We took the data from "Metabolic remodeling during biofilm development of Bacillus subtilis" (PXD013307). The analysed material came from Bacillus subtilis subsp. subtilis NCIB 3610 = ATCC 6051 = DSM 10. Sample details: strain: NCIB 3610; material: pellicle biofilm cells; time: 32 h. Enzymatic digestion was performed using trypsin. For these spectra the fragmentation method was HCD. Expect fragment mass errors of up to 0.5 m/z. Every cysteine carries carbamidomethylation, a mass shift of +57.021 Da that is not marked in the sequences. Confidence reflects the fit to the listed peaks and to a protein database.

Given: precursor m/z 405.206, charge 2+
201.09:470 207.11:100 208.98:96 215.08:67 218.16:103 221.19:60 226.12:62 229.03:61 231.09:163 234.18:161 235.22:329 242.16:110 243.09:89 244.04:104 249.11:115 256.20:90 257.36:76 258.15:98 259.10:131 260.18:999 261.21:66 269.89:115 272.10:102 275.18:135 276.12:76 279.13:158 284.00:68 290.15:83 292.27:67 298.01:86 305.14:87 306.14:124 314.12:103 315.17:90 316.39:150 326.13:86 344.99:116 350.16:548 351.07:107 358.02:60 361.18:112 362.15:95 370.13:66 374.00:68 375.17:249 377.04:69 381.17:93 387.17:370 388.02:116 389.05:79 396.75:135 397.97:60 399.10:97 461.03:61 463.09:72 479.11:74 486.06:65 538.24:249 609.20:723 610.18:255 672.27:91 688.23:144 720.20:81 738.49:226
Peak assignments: 260.18 (y2), 375.17 (y3), 538.24 (y4), 609.20 (y5), 305.14 (y5++), 201.09 (b2), 272.10 (b3), 242.16 (y2-H2O), 244.04 (a3), 610.18 (y5 iso1)
Possible peptides:
  AEAYDLK (prob. 0.95)
PTMs: none | Formula: C36H56N8O13 | Matched intensity: 35% | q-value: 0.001 | Protein match: HTH-type transcriptional repressor RghR (rghR, O32236) | Location: 90-96 | Organism: Bacillus subtilis | Order taken from the database: A1-E2, L6-K7